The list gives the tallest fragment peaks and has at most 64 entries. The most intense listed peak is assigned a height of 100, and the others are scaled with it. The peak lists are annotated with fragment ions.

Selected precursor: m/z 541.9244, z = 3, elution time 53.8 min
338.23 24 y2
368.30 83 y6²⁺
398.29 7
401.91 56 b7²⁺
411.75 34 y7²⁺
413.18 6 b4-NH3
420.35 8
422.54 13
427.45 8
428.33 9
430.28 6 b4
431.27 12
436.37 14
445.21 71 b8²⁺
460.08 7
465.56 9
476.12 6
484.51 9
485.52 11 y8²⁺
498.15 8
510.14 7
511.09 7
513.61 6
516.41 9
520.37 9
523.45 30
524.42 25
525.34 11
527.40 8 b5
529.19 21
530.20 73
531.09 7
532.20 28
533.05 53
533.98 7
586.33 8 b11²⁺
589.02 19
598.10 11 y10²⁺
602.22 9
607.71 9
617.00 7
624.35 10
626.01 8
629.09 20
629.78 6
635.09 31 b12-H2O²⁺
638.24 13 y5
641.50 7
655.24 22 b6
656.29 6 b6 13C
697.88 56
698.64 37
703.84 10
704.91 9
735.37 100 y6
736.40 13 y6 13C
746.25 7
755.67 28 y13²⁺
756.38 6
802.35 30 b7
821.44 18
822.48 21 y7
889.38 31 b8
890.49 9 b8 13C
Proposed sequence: NPFAPQFSPNADYR (very strong, 99%)
Theoretical neutral mass: 1622.7478 Da | Precursor mass error: +2.2 ppm | Backbone bonds with an ion: 9 of 13 | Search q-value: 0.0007 | Order taken from the database: P2-A4, N10-A11, Y13-R14

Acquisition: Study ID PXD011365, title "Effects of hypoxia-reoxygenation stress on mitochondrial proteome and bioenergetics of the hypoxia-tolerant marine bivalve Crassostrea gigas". In terms of species, the sample is from Magallana gigas. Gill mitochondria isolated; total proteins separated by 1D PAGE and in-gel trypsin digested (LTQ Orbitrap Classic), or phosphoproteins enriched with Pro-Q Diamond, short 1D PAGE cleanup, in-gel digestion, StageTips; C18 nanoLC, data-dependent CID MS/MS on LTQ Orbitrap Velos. Experimental condition: material: gill mitochondria. The digestion used trypsin. Acquired with CID fragmentation. Fragment tolerance: 0.5 m/z.